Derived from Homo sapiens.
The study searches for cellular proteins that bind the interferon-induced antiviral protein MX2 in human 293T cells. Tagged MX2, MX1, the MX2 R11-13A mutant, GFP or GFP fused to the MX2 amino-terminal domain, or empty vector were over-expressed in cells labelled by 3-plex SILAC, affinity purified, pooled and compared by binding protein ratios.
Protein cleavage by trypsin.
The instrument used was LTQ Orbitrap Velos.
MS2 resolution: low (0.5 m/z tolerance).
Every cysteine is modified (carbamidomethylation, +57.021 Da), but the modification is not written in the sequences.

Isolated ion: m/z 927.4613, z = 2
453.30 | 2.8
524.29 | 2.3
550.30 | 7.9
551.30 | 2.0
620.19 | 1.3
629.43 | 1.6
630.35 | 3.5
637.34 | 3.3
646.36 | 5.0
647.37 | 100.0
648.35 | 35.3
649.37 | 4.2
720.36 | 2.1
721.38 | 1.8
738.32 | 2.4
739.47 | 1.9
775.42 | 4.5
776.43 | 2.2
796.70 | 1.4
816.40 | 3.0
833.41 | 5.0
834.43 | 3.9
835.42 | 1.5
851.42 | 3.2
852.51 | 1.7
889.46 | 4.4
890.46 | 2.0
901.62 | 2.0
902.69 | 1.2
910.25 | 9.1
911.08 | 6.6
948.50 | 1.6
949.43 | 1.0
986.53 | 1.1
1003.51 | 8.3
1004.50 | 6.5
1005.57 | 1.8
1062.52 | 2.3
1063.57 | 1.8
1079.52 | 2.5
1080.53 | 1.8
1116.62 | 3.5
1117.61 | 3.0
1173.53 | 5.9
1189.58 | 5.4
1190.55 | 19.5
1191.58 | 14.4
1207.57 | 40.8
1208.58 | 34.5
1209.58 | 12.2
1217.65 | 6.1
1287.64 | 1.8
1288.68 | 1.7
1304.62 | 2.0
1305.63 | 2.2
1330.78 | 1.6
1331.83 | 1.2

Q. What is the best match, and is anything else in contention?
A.
1) DFNFLTLNNQPPPGNR[Label:13C(6)15N(4)] (99%)

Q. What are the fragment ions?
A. 453.30: y4; 550.30: y5; 647.37: y6; 775.42: y7; 889.46: y8; 1003.51: y9; 1116.62: y10; 1217.65: y11; 524.29: b4; 637.34: b5; 738.32: b6; 851.42: b7; 1079.52: b9; 1207.57: b10; 1304.62: b11; 630.35: y6-NH3; 720.36: b6-H2O; 833.41: b7-H2O; 1062.52: b9-NH3; 1189.58: b10-H2O; 1190.55: b10-NH3; 551.30: y5 iso1; 648.35: y6 iso1; 776.43: y7 iso1; 852.51: b7 iso1; 890.46: y8 iso1; 1004.50: y9 iso1; 1063.57: b9-NH3 iso1; 1080.53: b9 iso1; 1117.61: y10 iso1; 1191.58: b10-NH3 iso1; 1208.58: b10 iso1

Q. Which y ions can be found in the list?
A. y4, y5, y6, y7, y8, y9, y10 and y11.

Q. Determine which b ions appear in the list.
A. b4, b5, b6, b7, b9, b10 and b11.

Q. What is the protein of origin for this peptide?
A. Interferon-induced GTP-binding protein Mx2 (MX2, P20592), residues 62 to 77.

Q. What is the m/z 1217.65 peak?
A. The ion at m/z 1217.65 is y11, corresponding to the last 11 residues (TLNNQPPPGNR), charge 1+.